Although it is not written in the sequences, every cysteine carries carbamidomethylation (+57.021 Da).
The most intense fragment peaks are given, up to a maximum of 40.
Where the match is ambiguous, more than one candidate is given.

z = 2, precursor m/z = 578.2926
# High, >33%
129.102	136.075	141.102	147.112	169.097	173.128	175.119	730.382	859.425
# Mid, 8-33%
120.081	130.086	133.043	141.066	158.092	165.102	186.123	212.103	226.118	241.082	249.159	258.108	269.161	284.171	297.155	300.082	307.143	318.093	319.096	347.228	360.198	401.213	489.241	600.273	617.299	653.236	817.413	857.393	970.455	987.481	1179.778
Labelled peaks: 141.10 is a2, 158.09 is y1-NH3, 169.10 is b2, 175.12 is y1, 258.11 is internal QE, 269.16 is a3, 297.16 is b3, 360.20 is y3, 489.24 is y4, 600.27 is y5-NH3, 617.30 is y5, 730.38 is y6, 859.43 is y7, 970.46 is y8-NH3, 987.48 is y8
Match: [+26.0157]-AAQELQEGQR
Confidence: likely
Neutral mass: 1154.571 Da

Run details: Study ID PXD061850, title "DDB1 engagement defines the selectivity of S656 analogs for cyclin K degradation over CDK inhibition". The analysed material came from Homo sapiens. Digestion protease: trypsin. Recorded with HCD fragmentation (instrument: Q Exactive HF).